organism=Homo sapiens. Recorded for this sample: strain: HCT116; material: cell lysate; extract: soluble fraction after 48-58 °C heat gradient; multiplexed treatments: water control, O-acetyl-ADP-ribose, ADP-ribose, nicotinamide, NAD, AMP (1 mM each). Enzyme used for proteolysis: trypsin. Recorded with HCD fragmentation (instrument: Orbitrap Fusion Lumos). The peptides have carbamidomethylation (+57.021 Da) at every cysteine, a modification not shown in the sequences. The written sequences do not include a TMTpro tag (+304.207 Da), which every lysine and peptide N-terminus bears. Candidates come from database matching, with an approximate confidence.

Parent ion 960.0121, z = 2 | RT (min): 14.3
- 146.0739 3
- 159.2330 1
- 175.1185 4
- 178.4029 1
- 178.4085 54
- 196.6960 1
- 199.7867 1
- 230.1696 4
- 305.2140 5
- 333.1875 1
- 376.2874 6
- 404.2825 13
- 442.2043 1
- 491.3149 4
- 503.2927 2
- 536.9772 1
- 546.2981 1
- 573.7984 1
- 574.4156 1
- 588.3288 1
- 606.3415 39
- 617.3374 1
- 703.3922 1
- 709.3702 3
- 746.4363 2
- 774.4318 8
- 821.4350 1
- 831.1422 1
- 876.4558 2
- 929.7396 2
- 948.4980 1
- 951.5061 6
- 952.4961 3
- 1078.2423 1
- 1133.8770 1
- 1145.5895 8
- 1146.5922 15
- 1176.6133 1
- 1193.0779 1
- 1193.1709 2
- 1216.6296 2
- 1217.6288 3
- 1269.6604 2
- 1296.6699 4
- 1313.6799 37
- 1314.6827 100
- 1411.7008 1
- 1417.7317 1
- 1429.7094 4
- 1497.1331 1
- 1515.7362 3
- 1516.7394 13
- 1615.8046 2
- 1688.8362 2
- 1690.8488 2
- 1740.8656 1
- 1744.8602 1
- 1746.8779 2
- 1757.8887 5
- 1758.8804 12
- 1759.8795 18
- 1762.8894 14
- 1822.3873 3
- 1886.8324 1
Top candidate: VSDPAPTASSQAAVSAR
Confidence in the match: confident
Formula: C74[13C]7H136N22[15N]2O29 | Monoisotopic mass: 1918.0081 Da | Error: +0.8 ppm | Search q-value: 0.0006 | Species: Homo sapiens | Peptide ends: one end was not made by the enzyme | Order not shown by the fragments: P6-A8, Q11-A12, A13-V14, S15-A16
Peak annotations: 175.1185 is y_1 | 305.2140 is intact tag | 333.1875 is y_3 | 376.2874 is a_1 | 404.2825 is b_1 | 491.3149 is b_2 | 503.2927 is y_5 | 588.3288 is b_3-H2O | 606.3415 is b_3 | 703.3922 is b_4 | 746.4363 is a_5 | 774.4318 is b_5 | 876.4558 is y_9 | 951.5061 is precursor-NH3^2 | 1145.5895 is y_12 | 1216.6296 is y_13 | 1217.6288 is b_10 | 1313.6799 is y_14 | 1515.7362 is y_16